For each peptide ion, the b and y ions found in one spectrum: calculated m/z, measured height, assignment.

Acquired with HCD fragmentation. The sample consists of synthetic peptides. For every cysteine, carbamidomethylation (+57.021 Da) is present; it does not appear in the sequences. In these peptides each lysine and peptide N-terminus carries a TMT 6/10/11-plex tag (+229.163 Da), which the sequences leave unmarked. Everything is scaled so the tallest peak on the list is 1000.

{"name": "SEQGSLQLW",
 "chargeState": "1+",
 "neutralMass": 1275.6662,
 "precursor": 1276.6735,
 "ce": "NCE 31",
 "m_z": [317.202, 446.245, 574.303, 631.325, 718.357, 831.436, 959.500, 960.479, 1072.584],
 "intensity": [60, 190, 210, 170, 460, 420, 1000, 20, 400],
 "ion": ["b1", "b2", "b3", "b4", "b5", "y7", "b7", "y8", "b8"]}

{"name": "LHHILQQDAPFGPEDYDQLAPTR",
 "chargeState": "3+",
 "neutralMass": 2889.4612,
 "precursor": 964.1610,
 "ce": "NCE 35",
 "m_z": [175.119, 309.190, 343.254, 365.732, 373.219, 422.274, 444.257, 480.313, 486.303, 550.332, 557.341, 607.846, 617.372, 643.364, 685.399, 691.891, 730.456, 800.426, 803.381, 843.540, 963.489, 964.497, 971.599, 1078.516, 1099.657, 1207.559, 1214.684, 1285.721, 1304.612, 1361.633, 1508.702, 1605.754, 1676.792, 1791.818],
 "intensity": [160, 450, 260, 280, 170, 160, 150, 590, 130, 80, 80, 410, 620, 120, 440, 30, 380, 90, 50, 200, 1000, 300, 90, 180, 30, 60, 200, 90, 280, 390, 160, 300, 80, 40],
 "ion": ["y1", "b3²⁺", "b1", "b4²⁺", "y3", "b5²⁺", "y4", "b2", "b6²⁺", "b7²⁺", "y5", "b8²⁺", "b3", "b9²⁺", "y6", "b10²⁺", "b4", "y7", "y14²⁺", "b5", "y8", "b15²⁺", "b6", "y9", "b7", "y10", "b8", "b9", "y11", "y12", "y13", "y14", "y15", "y16"]}

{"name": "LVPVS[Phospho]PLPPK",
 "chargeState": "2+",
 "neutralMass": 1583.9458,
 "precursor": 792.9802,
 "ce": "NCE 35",
 "m_z": [343.254, 376.276, 442.323, 473.328, 474.262, 570.381, 572.322, 638.444, 683.465, 780.518, 1015.579, 1143.638, 1242.706],
 "intensity": [560, 440, 920, 150, 20, 1000, 30, 80, 50, 170, 40, 30, 10],
 "ion": ["b1", "y1", "b2", "y2", "y6²⁺", "y3", "y8²⁺", "b4", "y4", "y5", "b7", "y8", "y9"]}

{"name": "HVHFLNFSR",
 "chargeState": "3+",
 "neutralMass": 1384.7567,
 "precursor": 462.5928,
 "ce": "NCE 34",
 "m_z": [175.119, 184.118, 233.652, 262.151, 302.182, 367.229, 375.716, 409.219, 432.258, 460.741, 466.298, 489.280, 523.262, 562.814, 603.356, 606.330, 636.346, 750.425, 783.415, 920.474, 1019.542],
 "intensity": [150, 20, 10, 60, 880, 810, 260, 120, 50, 130, 1000, 80, 570, 10, 270, 10, 710, 20, 580, 50, 20],
 "ion": ["y1", "b1²⁺", "b2²⁺", "y2", "b3²⁺", "b1", "b4²⁺", "y3", "b5²⁺", "y7²⁺", "b2", "b6²⁺", "y4", "b7²⁺", "b3", "b8²⁺", "y5", "b4", "y6", "y7", "y8"]}

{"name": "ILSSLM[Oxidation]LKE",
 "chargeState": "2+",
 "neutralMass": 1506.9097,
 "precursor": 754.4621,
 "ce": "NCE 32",
 "m_z": [343.254, 456.338, 505.318, 543.370, 618.402, 630.402, 680.936, 743.486, 765.438, 878.522, 890.522, 965.554, 1003.606, 1052.586, 1165.670],
 "intensity": [930, 660, 290, 340, 270, 280, 1000, 340, 140, 90, 150, 150, 110, 380, 480],
 "ion": ["b1", "b2", "y2", "b3", "y3", "b4", "b8²⁺", "b5", "y4", "y5", "b6", "y6", "b7", "y7", "y8"]}

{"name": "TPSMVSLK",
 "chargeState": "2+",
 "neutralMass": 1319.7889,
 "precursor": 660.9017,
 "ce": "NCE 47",
 "m_z": [331.218, 376.276, 489.360, 515.303, 576.392, 646.343, 675.460, 745.412, 806.501, 832.444, 893.533, 990.586],
 "intensity": [1000, 770, 240, 250, 440, 210, 130, 70, 60, 60, 50, 100],
 "ion": ["b1", "y1", "y2", "b3", "y3", "b4", "y4", "b5", "y5", "b6", "y6", "y7"]}

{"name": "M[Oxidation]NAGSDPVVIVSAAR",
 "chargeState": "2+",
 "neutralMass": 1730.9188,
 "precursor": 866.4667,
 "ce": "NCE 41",
 "m_z": [175.119, 246.156, 317.193, 358.227, 377.206, 404.225, 491.249, 503.294, 562.286, 616.378, 619.307, 706.339, 715.446, 814.515, 821.366, 911.567, 1017.487, 1026.594, 1113.626, 1170.648, 1241.685, 1355.728],
 "intensity": [310, 40, 60, 20, 30, 70, 30, 70, 10, 70, 10, 10, 40, 10, 100, 1000, 30, 40, 10, 40, 30, 30],
 "ion": ["y1", "y2", "y3", "y7²⁺", "b1", "y4", "b2", "y5", "b3", "y6", "b4", "b5", "y7", "y8", "b6", "y9", "b8", "y10", "y11", "y12", "y13", "y14"]}

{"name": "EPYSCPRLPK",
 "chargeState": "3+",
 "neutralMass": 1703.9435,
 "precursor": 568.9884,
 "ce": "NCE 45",
 "m_z": [237.168, 359.213, 376.276, 420.287, 456.266, 473.328, 500.302, 543.818, 560.276, 586.413, 616.818, 619.329, 625.350, 673.876, 706.361, 839.566, 866.392, 963.444, 999.597, 1086.629, 1249.693, 1346.745],
 "intensity": [50, 790, 410, 80, 210, 1000, 30, 40, 100, 160, 10, 250, 50, 330, 230, 20, 130, 30, 20, 40, 20, 30],
 "ion": ["y2²⁺", "b1", "y1", "y5²⁺", "b2", "y2", "y6²⁺", "y7²⁺", "b7²⁺", "y3", "b8²⁺", "b3", "y8²⁺", "y9²⁺", "b4", "y5", "b5", "b6", "y6", "y7", "y8", "y9"]}

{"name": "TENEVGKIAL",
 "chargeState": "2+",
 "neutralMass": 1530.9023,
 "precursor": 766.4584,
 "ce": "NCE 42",
 "m_z": [132.102, 203.139, 331.218, 415.289, 460.260, 574.303, 608.851, 665.393, 673.481, 700.911, 703.346, 730.502, 802.414, 829.571, 859.436, 958.613, 1072.656, 1201.699, 1216.694],
 "intensity": [20, 20, 570, 250, 600, 380, 830, 230, 130, 130, 1000, 400, 400, 180, 260, 50, 70, 50, 20],
 "ion": ["y1", "y2", "b1", "y6²⁺", "b2", "b3", "b7²⁺", "b8²⁺", "y4", "b9²⁺", "b4", "y5", "b5", "y6", "b6", "y7", "y8", "y9", "b7"]}

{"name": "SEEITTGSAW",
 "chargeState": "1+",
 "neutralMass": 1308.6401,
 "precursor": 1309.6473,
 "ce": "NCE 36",
 "m_z": [205.097, 317.202, 446.245, 575.287, 688.371, 789.419, 890.467, 947.488, 1034.520, 1105.557],
 "intensity": [20, 110, 290, 1000, 340, 190, 70, 90, 80, 20],
 "ion": ["y1", "b1", "b2", "b3", "b4", "b5", "b6", "b7", "b8", "b9"]}

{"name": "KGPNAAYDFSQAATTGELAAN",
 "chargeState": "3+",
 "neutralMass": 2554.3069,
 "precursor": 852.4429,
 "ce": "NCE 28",
 "m_z": [133.061, 204.098, 275.135, 388.219, 499.313, 580.845, 587.428, 638.359, 711.893, 755.409, 819.438, 854.957, 890.475, 940.999, 991.523, 1020.034, 1084.555, 1141.097, 1176.615],
 "intensity": [160, 120, 50, 60, 40, 90, 60, 230, 190, 210, 560, 750, 1000, 370, 80, 70, 580, 150, 100],
 "ion": ["y1", "y2", "y3", "y4", "b6²⁺", "b7²⁺", "b1", "b8²⁺", "b9²⁺", "b10²⁺", "b11²⁺", "b12²⁺", "b13²⁺", "b14²⁺", "b15²⁺", "b16²⁺", "b17²⁺", "b18²⁺", "b19²⁺"]}